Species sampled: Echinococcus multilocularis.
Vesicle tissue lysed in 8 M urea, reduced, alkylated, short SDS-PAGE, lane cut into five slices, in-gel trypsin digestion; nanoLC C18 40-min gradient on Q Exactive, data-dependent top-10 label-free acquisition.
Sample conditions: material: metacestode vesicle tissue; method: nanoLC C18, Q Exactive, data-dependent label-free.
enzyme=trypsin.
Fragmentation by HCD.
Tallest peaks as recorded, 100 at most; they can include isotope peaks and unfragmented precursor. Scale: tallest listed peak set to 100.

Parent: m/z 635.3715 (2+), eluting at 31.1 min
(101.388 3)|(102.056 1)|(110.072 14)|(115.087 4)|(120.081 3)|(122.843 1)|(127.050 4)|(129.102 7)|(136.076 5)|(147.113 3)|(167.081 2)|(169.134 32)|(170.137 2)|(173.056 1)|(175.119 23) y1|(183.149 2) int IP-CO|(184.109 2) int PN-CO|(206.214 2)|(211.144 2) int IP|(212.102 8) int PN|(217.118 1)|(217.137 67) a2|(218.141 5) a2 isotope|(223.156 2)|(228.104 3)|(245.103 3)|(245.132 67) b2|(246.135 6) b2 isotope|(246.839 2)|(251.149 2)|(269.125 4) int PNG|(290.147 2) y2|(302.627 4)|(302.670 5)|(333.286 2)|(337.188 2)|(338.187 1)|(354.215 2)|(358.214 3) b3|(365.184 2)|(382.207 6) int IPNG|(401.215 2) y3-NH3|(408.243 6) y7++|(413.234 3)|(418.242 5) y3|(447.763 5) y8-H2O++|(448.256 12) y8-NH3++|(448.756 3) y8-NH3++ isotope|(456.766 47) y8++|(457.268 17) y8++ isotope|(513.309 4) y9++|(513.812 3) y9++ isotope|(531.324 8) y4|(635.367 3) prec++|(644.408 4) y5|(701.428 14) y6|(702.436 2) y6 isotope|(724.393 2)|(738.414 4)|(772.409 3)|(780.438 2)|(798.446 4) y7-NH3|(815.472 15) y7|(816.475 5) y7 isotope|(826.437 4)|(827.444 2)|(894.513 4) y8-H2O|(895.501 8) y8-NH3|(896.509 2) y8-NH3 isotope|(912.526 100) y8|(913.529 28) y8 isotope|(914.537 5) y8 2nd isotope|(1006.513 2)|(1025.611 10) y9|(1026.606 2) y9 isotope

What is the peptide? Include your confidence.
LMIPNGLIKDR (99%)

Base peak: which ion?
Identity of m/z 912.526: y8 - the last 8 residues (PNGLIKDR), charge 1+.

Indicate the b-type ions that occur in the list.
b2 and b3.

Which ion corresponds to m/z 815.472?
The annotation at m/z 815.472 is y7, which stands for the last 7 residues (NGLIKDR), charge 1+.

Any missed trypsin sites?
1, after K9.